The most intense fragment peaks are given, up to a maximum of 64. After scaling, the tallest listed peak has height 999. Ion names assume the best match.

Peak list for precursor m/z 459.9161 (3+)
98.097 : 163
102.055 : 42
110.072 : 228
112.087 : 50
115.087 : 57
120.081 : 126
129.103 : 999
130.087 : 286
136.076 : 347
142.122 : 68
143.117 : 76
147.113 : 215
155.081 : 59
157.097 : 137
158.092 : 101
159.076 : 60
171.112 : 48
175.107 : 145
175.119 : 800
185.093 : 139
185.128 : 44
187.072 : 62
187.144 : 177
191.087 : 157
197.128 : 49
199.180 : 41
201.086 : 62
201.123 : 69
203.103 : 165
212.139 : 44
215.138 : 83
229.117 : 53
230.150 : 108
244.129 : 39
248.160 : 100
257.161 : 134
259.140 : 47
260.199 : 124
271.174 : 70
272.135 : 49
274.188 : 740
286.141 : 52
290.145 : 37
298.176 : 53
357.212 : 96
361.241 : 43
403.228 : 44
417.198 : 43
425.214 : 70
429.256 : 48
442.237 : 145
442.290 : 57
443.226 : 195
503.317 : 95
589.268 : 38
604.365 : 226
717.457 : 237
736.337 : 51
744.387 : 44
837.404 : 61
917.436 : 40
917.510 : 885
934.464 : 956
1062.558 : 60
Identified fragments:
175.119	y1 +R
290.145	y2 +D
403.228	y3 +I
837.404	y7
934.464	y8 +P
1062.558	y9 +K
215.138	b2 +IT
271.174	b5^2+ +TKP
158.092	y1-17
272.135	y2-18
917.436	y8-17
197.128	b2-18
298.176	b3-18
187.144	a2
102.055	imm. E
112.087	imm. R-17
120.081	imm. F
First choice: ITTKPGETFIDR (99%)
Modified residues: none | Chemical formula: C61H100N16O20 | Calculated mass: 1376.7300 Da | Explained intensity: 28% | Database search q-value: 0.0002

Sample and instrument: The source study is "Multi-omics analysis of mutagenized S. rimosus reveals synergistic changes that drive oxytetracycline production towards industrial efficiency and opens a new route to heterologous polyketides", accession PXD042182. Organism: Streptomyces rimosus subsp. rimosus. Experimental condition: material: cells. Digest: trypsin. The peptides were measured on Q Exactive HF. Peaks come from MaxQuant's processed lists, in which most multiply charged fragments are given as 1+.